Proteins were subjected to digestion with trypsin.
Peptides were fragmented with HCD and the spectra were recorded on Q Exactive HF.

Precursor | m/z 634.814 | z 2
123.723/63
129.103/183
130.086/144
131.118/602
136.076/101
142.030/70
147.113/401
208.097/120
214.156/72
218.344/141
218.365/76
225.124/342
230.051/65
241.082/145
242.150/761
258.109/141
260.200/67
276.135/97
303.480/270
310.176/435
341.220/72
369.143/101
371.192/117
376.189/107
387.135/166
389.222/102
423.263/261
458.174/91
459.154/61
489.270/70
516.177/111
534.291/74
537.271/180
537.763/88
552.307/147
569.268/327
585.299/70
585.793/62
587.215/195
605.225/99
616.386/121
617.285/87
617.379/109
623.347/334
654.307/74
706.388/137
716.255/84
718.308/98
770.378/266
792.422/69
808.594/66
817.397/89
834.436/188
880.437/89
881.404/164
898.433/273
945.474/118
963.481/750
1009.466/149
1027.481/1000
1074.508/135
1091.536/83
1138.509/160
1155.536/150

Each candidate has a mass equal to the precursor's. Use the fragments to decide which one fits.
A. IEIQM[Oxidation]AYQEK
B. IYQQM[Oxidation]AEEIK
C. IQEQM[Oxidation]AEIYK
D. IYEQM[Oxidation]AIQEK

C, that is, IQEQM[Oxidation]AEIYK. Compare the matched b and y ions: 2 for A, 3 for B, 11 for C and 2 for D.

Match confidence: 99%
Fragment matches:
* 129.10 = y1-H2O
* 130.09 = y1-NH3
* 136.08 = imm(Y)
* 147.11 = y1
* 214.16 = a2
* 225.12 = b2-NH3
* 242.15 = b2
* 258.11 = QE internal
* 310.18 = y2
* 371.19 = b3
* 423.26 = y3
* 534.29 = y4-H2O
* 552.31 = y4
* 569.27 = y9-H2O++
* 623.35 = y5
* 770.38 = y6
* 834.44 = y7-CH4SO
* 881.40 = y7-NH3
* 898.43 = y7
* 963.48 = y8-CH4SO
* 1009.47 = y8-H2O
* 1027.48 = y8
* 1091.54 = y9-CH4SO
* 1138.51 = y9-NH3
* 1155.54 = y9